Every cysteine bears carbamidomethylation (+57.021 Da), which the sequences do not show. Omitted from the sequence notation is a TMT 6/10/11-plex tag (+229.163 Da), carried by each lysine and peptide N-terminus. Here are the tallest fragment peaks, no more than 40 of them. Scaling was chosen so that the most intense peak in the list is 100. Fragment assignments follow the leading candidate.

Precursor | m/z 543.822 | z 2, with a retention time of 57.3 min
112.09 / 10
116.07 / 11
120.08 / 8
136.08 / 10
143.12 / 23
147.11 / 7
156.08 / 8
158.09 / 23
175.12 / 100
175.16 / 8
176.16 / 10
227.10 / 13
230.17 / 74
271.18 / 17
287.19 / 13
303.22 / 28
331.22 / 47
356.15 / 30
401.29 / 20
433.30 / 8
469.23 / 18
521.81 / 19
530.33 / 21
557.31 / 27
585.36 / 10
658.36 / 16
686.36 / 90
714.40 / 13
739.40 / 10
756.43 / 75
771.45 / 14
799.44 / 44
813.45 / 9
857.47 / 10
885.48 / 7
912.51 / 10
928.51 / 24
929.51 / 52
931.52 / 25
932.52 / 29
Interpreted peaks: 175.12: y1; 401.29: y3; 530.33: y4; 756.43: y6; 331.22: b1; 557.31: b3; 686.36: b4; 799.44: b5; 158.09: y1-NH3; 271.18: y2-NH3; 739.40: y6-NH3; 303.22: a1; 658.36: a4; 771.45: a5; 227.10: PE internal; 356.15: PEE internal; 469.23: PEEL internal; 112.09: imm. R-NH3; 230.17: whole tag
Top hit: TPEELLR, probability 0.99
Mods: only the fixed ones | Chemical formula: C45[13C]4H84N11[15N]O15 | Calculated mass: 1085.6284 Da | Cleavages seen: 5 of 6 | Organism: Homo sapiens | Measured neutral mass: 1085.629 Da | Order not shown by the fragments: P2-E3

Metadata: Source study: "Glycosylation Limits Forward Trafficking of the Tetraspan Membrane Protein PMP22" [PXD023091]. Species of origin: Homo sapiens. Conditions of this sample: strain: HEK293; material: cell lysate; treatment: anti-myc co-immunoprecipitation (PMP22 bait); extract: anti-myc immunoprecipitate; method: TMT 6-plex, MudPIT LC-MS/MS. The protein sample was treated with trypsin for digestion. Fragmentation: HCD.